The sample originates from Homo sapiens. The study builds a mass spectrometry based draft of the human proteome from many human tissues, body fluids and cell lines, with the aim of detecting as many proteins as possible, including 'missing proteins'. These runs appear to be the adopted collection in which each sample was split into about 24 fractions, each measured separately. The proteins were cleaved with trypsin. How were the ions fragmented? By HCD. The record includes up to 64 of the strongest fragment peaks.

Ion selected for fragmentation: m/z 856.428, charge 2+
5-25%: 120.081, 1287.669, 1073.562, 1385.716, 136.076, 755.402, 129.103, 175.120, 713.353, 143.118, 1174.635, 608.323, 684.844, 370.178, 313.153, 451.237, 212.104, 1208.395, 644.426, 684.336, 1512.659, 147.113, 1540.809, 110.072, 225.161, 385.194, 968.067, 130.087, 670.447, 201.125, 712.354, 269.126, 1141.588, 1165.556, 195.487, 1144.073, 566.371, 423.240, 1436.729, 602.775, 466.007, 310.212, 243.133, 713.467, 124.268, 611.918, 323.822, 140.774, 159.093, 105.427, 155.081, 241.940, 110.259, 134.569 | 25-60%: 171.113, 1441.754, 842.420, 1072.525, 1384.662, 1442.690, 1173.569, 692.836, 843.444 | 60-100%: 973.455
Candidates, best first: {"VAVGPNTVMSFYNGVR via the M+1 peak": 0.70, "VAVGPN[+0.9840]TVMSFYNGVR": 0.20}
Deamidation and a 13C precursor both add about 1 Da.
Precursor neutral mass: 1710.841 Da (M+1 peak)
Fragment ions for the first candidate: 175.120 -> y1+, 842.420 -> y7+, 973.455 -> y8+, 1072.525 -> y9+, 1173.569 -> y10+, 1384.662 -> y12+, 692.836 -> y12++, 171.113 -> b2+, 143.118 -> a2+, 155.081 -> internal GP, 201.125 -> internal TV, 212.104 -> internal PN, 269.126 -> internal GPN, 313.153 -> internal PNT, 120.081 -> imm(F), 136.076 -> imm(Y)